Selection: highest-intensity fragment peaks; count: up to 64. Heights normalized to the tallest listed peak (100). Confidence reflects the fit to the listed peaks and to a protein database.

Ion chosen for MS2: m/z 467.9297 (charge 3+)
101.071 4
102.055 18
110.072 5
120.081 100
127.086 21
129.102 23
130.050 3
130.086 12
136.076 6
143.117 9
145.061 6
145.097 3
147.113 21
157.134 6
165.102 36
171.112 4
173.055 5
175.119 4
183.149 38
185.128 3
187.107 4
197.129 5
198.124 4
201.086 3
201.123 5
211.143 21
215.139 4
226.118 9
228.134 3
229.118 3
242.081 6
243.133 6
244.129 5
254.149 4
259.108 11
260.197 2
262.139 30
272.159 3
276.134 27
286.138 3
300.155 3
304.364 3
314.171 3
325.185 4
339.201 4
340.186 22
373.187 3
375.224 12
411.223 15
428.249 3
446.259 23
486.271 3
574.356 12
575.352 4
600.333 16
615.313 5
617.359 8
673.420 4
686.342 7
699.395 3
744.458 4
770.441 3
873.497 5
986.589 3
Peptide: FQPLEAVK[Carbamyl]AIDK (confidence 90%)
Mods: carbamylation on K8 | Chemical formula: C64H104N16O19 | Error: +0.6 ppm | Bonds covered: 9 of 11 | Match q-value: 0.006 | Protein match: Peridinin-chlorophyll a-binding protein (PCP, A0A2U8YM09) | Position in protein: 88-99 | Observed mass: 1400.767 Da | Stretches of unproven order: F1-Q2, A6-V7
Matched peaks: 101.071: imm Q; 102.055: imm E; 120.081: imm F; 129.102: y1-H2O; 130.086: y1-NH3; 143.117: int. AV-CO; 147.113: y1; 157.134: int. AI-CO; 171.112: int. AV; 183.149: int. PL-CO; 185.128: int. AI; 198.124: int. QP-CO; 201.086: int. EA; 201.123: int. ID-CO; 211.143: int. PL; 215.139: int. LE-CO; 226.118: int. QP; 229.118: int. ID; 243.133: int. LE; 244.129: y2-H2O; 259.108: b2-NH3; 262.139: y2; 276.134: b2; 300.155: int. EAV; 314.171: int. LEA; 339.201: int. QPL; 340.186: int. PLE; 373.187: b3; 375.224: y3; 411.223: int. PLEA; 428.249: y4-H2O; 446.259: y4; 486.271: b4; 600.333: y5-NH3; 615.313: b5; 617.359: y5; 699.395: y6-NH3; 770.441: y7-NH3

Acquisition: In terms of species, the sample is from Prorocentrum donghaiense. Trypsin digestion, Strata-X C18 desalting, high-pH reversed-phase fractionation into 10 fractions, each analysed twice by nano-LC-MS/MS on a Q Exactive HF, data-dependent top-30 acquisition, label-free. The enzyme used for digestion was trypsin. Acquisition: HCD on Q Exactive HF.